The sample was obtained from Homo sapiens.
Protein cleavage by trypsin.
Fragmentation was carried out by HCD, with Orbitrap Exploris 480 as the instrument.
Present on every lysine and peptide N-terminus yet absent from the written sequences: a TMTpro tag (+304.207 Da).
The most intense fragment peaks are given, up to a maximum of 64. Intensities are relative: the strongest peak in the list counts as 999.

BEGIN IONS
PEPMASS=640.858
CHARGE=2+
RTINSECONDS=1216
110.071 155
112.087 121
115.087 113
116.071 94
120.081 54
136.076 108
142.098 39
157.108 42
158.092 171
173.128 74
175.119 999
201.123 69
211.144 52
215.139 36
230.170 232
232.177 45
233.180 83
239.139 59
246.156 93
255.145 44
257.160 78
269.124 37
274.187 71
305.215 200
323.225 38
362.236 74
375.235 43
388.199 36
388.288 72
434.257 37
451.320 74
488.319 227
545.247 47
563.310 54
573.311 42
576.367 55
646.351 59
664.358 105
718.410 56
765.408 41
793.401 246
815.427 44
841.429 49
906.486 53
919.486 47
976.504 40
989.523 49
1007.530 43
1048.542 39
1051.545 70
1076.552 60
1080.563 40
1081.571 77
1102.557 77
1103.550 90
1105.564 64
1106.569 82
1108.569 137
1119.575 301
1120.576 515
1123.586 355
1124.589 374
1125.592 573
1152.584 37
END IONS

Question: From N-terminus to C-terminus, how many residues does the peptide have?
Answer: Number of residues: 9.

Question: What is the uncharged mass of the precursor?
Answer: M = (m/z − 1.00728) × 2 = 1279.701 Da.

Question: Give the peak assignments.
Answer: 112.087 = R-NH3 immonium; 157.108 = y1-H2O; 158.092 = y1-NH3; 175.119 = y1; 257.160 = y2-NH3; 274.187 = y2; 305.215 = tag ion; 362.236 = b1; 375.235 = y3; 488.319 = y4; 563.310 = b3; 646.351 = b4-H2O; 664.358 = b4; 718.410 = y6; 765.408 = a5; 793.401 = b5; 815.427 = y7-NH3; 906.486 = b6; 919.486 = y8; 989.523 = b7-H2O; 1007.530 = b7

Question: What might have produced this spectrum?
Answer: GSNTELTVR - 0.99

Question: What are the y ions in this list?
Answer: y1, y2, y3, y4, y6 and y8.

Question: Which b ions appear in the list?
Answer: b1, b3, b4, b5, b6 and b7.

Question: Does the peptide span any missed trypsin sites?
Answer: Zero missed sites.